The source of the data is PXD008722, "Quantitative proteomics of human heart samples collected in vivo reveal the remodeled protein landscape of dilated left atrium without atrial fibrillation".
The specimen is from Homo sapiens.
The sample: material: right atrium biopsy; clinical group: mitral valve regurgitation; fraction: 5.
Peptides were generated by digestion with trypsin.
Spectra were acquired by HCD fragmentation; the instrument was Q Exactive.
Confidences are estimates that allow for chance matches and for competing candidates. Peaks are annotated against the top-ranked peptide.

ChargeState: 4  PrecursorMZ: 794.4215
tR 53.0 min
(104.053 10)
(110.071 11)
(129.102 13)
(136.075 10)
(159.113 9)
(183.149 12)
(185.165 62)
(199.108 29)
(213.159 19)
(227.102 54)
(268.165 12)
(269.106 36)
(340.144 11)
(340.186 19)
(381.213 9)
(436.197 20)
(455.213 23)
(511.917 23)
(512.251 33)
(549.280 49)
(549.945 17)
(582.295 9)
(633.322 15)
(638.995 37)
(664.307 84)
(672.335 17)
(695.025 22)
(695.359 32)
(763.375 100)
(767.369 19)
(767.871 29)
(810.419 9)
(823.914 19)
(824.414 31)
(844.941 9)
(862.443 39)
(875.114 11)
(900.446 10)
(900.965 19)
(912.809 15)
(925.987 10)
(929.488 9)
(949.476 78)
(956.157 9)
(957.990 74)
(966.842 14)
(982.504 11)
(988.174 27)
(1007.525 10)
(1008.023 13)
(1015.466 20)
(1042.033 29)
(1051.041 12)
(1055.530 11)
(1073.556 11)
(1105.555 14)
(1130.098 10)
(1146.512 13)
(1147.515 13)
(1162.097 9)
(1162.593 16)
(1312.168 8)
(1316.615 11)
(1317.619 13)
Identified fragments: 436.197 -> y3, 549.280 -> y4, 664.307 -> y5, 763.375 -> y6, 862.443 -> y7, 949.476 -> y8, 1162.593 -> y10, 1105.555 -> y20(2+), 1162.097 -> y21(2+), 1312.168 -> y24(2+), 875.114 -> y24(3+), 912.809 -> y25(3+), 988.174 -> y27(3+), 213.159 -> b2, 1073.556 -> y20-64(2+), 1130.098 -> y21-64(2+), 185.165 -> a2, 340.186 -> int(IPE), 455.213 -> int(PELN(+0.98)), 104.053 -> immonium M
Rank 1: VIPELN(+0.98)GKLTGM(+15.99)AFRVPTANVSVVDLTC(+57.02)R (prob. 80%)
Precursor neutral mass: 3173.657 Da